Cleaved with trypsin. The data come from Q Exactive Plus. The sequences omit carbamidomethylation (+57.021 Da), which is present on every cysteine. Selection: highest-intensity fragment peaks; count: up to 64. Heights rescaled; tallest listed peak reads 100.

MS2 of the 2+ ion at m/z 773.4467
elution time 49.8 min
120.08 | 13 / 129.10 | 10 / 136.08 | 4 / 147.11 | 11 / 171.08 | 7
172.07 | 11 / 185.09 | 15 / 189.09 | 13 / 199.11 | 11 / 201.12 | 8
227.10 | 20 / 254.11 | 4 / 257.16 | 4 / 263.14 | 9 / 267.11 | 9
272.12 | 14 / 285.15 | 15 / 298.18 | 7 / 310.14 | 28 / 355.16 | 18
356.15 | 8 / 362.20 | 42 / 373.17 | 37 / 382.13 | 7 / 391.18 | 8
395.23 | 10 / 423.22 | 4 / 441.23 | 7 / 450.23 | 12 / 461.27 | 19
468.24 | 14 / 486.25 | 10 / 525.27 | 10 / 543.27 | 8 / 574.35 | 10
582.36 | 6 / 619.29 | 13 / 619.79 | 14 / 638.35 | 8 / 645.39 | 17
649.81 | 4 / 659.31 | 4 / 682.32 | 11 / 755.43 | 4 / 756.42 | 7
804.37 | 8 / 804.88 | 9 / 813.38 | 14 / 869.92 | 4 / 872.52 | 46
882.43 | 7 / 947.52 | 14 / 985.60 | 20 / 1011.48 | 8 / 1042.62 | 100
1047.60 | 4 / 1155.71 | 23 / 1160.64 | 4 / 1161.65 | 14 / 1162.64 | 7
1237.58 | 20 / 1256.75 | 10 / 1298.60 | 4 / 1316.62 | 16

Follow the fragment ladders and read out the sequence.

The precursor's neutral mass is 1544.879 Da, given m/z 773.4467 and charge 2+.

The y series is read from the C-terminus and starts from water plus a proton (19.018):
y1 147.11: +128.09 = K
y3 362.20: +215.09 = a gap that may be N + T, or Q + S (this step gives no order)
y4 461.27: +99.07 = V
y5 574.35: +113.08 = L/I
y6 645.39: +71.04 = A
y8 872.52: +227.13 = a gap that may be A + R, or L/I + N, or Q + V (this step gives no order)
y9 985.60: +113.08 = L/I
y10 1042.62: +57.02 = G
y11 1155.71: +113.09 = L/I
y12 1256.75: +101.04 = T
Delta (MH+ - last y): 289.14 = unidentified residues

The b ions, taken from the N-terminus, build up from a proton (1.007):
b2 189.09: +188.08 = a gap that may be S + T (this step gives no order)
b4 391.18: +202.09 = a gap that may be A + M, or T + T (this step gives no order)

From b 189.09, y 1256.75 and the neutral mass: 101.05 = T

Together the steps give [188.08]TTLGL[227.13]ALV[215.09]K, with each open stretch written as its mass. L stands for leucine or isoleucine, which have the same mass.

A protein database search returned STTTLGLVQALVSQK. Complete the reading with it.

Gap 188.08 -> ST (188.080)
Gap 227.13 -> VQ (227.127)
Gap 215.09 -> SQ (215.091)
Whole peptide: calculated 1544.877 Da, measured 1544.879.

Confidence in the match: secure
Peak assignments: 147.11 = y(1) | 362.20 = y(3) | 461.27 = y(4) | 574.35 = y(5) | 645.39 = y(6) | 872.52 = y(8) | 985.60 = y(9) | 1042.62 = y(10) | 1155.71 = y(11) | 1256.75 = y(12) | 189.09 = b(2) | 391.18 = b(4) | 129.10 = y(1)-H2O | 257.16 = y(2)-H2O | 756.42 = y(7)-NH3 | 171.08 = b(2)-H2O | 272.12 = b(3)-H2O | 373.17 = b(4)-H2O | 486.25 = b(5)-H2O | 543.27 = b(6)-H2O | 755.43 = b(8)-H2O